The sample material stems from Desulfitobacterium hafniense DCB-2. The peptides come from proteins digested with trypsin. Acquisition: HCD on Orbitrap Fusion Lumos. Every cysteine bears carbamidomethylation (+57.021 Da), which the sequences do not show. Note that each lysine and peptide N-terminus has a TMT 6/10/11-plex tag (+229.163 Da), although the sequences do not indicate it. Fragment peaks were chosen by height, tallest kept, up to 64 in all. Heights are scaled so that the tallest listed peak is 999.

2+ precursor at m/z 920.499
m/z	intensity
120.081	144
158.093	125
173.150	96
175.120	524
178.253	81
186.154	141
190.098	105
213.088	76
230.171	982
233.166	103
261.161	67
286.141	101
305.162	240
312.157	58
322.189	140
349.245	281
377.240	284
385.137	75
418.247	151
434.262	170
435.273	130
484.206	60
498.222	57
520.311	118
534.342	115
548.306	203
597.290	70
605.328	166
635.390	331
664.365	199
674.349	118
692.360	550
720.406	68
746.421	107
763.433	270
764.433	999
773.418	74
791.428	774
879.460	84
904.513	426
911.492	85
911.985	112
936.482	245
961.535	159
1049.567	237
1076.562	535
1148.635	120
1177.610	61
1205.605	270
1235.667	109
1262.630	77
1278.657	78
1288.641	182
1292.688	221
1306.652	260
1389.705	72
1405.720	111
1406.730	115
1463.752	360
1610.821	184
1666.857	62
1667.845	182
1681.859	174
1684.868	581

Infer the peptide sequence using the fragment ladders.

The 2+ precursor ion, m/z 920.499, has neutral mass 1838.983 Da.

y ions, from the C-terminus, starting at water plus a proton (19.018):
y1 175.120: +156.102 = R
y2 322.189: +147.069 = F
y3 435.273: +113.084 = L/I
y4 534.342: +99.069 = V
y5 635.390: +101.048 = T
y6 764.433: +129.043 = E
y7 879.460: +115.027 = D
y8 936.482: +57.022 = G
y9 1049.567: +113.085 = L/I
y10 1148.635: +99.068 = V
y11 1235.667: +87.032 = S
y12 1292.688: +57.021 = G
y13 1406.730: +114.042 = N
y14 1463.752: +57.022 = G
From the final y ion to the full peptide (MH+): 376.24 = F with the terminal +229.16

b ladder, starting at 1.007 for a proton, read from the N-terminus:
b1 377.240: +376.233 = F with the terminal +229.16
b2 434.262: +57.022 = G
b3 548.306: +114.044 = N
b4 605.328: +57.022 = G
b5 692.360: +87.032 = S
b6 791.428: +99.068 = V
b7 904.513: +113.085 = L/I
b8 961.535: +57.022 = G
b9 1076.562: +115.027 = D
b10 1205.605: +129.043 = E
b11 1306.652: +101.047 = T
b12 1405.720: +99.068 = V
(MH+ - H2O) less the final b ion: 416.26 = a gap, left open

The match is FGNGSVLGDETVLFR (calculated mass 1838.973 Da). The mass differences alone cannot distinguish L from I.

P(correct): 99%
Explained peaks:
ion	m/z
y1 +R	175.120
y2 +F	322.189
y3 +L	435.273
y4 +V	534.342
y5 +T	635.390
y6 +E	764.433
y7 +D	879.460
y8 +G	936.482
y9 +L	1049.567
y10 +V	1148.635
y11 +S	1235.667
y12 +G	1292.688
y13 +N	1406.730
y14 +G	1463.752
b1 +F	377.240
b2 +G	434.262
b3 +N	548.306
b4 +G	605.328
b5 +S	692.360
b6 +V	791.428
b7 +L	904.513
b8 +G	961.535
b9 +D	1076.562
b10 +E	1205.605
b11 +T	1306.652
b12 +V	1405.720
y1-17	158.093
y2-17	305.162
y3-17	418.247
y6-18	746.421
y13-17	1389.705
b5-18	674.349
b6-18	773.418
b11-18	1288.641
a1	349.245
a3	520.311
a5	664.365
a6	763.433
a10	1177.610
a11	1278.657
parent-18^2	911.492
parent-17^2	911.985
internal LF-28	233.166
internal LF	261.161
internal LGD	286.141
F immonium	120.081
whole tag	230.171